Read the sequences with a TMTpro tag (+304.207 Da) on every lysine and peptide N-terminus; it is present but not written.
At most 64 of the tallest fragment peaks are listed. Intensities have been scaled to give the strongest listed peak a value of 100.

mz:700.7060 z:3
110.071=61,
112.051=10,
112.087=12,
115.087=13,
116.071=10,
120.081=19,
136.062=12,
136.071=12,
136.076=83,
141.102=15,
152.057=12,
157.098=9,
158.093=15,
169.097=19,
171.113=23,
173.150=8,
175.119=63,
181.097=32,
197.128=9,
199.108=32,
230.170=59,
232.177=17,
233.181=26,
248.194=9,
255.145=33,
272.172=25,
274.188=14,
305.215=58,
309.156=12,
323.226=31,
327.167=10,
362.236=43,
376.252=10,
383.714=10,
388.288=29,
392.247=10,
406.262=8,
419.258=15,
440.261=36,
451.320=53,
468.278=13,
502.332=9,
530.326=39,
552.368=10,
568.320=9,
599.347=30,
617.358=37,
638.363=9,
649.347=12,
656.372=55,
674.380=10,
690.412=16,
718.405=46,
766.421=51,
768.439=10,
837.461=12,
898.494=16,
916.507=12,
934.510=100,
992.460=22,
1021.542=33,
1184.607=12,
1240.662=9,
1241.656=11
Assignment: GPASTPTYSPAPTQPAPR (0.99)
Molecular formula: C87[13C]7H147N23[15N]2O29
Matched intensity: 60%
Bonds covered: 13 of 17
Protein: Coiled-coil and C2 domain-containing protein 1A (CC2D1A, Q6P1N0)
Species: Homo sapiens
Precursor neutral mass: 2099.096 Da
Peaks accounted for:
mz,ion
175.119,y1
272.172,y2
440.261,y4
568.320,y5
766.421,y7
383.714,y7++
837.461,y8
934.510,y9
1021.542,y10
1184.607,y11
362.236,b1
530.326,b3
617.358,b4
718.405,b5
916.507,b7
158.093,y1-NH3
255.145,y2-NH3
599.347,b4-H2O
898.494,b7-H2O
502.332,a3
690.412,a5
141.102,int. PA-CO
169.097,int. PA
171.113,int. TP-CO
181.097,int. TP-H2O
199.108,int. TP
309.156,int. PTQ-H2O
327.167,int. PTQ
112.087,imm R-NH3
136.076,imm Y
305.215,intact tag

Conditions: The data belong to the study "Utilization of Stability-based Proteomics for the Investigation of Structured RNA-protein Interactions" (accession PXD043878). The sample originates from Homo sapiens. Conditions of this sample: strain: LNCaP; material: nuclear lysate. Digestion: trypsin. Fragmentation: HCD; instrument: Orbitrap Exploris 480.